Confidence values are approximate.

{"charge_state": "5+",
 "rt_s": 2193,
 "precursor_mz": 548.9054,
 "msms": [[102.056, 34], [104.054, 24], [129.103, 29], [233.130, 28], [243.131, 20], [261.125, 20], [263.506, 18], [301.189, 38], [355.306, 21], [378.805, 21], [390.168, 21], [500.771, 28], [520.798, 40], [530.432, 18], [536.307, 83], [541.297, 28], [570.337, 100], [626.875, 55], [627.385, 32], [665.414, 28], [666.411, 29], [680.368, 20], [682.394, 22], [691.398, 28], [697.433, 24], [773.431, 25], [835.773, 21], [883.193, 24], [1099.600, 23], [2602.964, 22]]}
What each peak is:
301.189,y3
665.414,y6
520.798,y9++
570.337,y10++
626.875,y11++
691.398,y12++
697.433,b6
500.771,b9++
1099.600,b10
680.368,b12++
129.103,y1-H2O
682.394,y12-H2O++
541.297,b10-H2O++
233.130,int PY-CO
261.125,int PY
390.168,int PYE
102.056,imm(E)
104.054,imm(M)
Peptide matches:
1. RGLKIEMDGVPYEIVDFLHVKPGK - fairly confident, 90%
Molecular formula: C126H202N32O34S; Error: +4.5 ppm; Intensity explained: 64%; Bonds covered: 9 of 23; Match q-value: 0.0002; Neutral mass: 2739.491 Da

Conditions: Recorded for this sample: material: cells; genotype: wild type; treatment: electron donor: ethanol; dose: 20 mM; medium: sulfate basal medium with cobalt and vitamin B12; time: mid-exponential phase. Cleaved with trypsin. Which instrument and fragmentation? Orbitrap Exploris 480 and HCD.